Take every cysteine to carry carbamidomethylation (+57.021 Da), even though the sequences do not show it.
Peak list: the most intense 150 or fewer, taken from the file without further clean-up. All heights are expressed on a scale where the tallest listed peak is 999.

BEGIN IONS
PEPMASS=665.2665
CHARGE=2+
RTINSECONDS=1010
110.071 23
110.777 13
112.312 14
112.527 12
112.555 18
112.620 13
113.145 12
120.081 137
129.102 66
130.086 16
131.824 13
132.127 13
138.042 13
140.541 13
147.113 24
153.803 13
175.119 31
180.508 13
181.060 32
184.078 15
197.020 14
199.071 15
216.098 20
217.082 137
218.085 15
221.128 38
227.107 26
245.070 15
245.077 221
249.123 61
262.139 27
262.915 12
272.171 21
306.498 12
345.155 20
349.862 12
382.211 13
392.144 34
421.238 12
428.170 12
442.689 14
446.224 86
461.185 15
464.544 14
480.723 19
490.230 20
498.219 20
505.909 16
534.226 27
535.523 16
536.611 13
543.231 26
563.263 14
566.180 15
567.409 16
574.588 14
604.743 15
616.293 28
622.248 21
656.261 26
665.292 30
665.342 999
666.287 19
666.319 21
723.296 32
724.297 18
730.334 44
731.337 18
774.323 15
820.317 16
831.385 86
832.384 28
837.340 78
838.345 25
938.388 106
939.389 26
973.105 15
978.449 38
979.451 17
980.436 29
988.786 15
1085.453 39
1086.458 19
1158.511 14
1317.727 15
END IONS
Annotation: 147.113 y1 +K, 262.139 y2 +D, 622.248 y5 +CP(+15.99)S, 723.296 y6 +T, 837.340 y7 +N, 938.388 y8 +T, 1085.453 y9 +F, 543.231 y9++, 245.077 b2 +DE, 392.144 b3 +F, 129.102 y1-H2O, 130.086 y1-NH3, 820.317 y7-NH3, 461.185 y8-NH3++, 534.226 y9-H2O++, 217.082 a2, 656.261 precursor-H2O++, 216.098 internal TN, 221.128 internal FT-CO, 249.123 internal FT, 120.081 imm. F, 218.085 a2 13C, 724.297 y6 13C, 838.345 y7 13C, 939.389 y8 13C, 1086.458 y9 13C
Rank 1: DEFTNTCP(+15.99)SDK
Posterior probability: 0.60
Other candidates: nothing close
Neutral mass: 1328.518 Da

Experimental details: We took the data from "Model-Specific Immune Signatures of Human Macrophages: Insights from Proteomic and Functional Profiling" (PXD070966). The sample was obtained from Homo sapiens. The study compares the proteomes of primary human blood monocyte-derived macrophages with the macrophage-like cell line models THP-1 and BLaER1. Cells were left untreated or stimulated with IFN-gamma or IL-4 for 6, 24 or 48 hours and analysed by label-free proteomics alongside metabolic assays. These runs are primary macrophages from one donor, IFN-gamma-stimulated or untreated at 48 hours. Digestion protease: trypsin. Measured on Orbitrap Exploris 480 (HCD).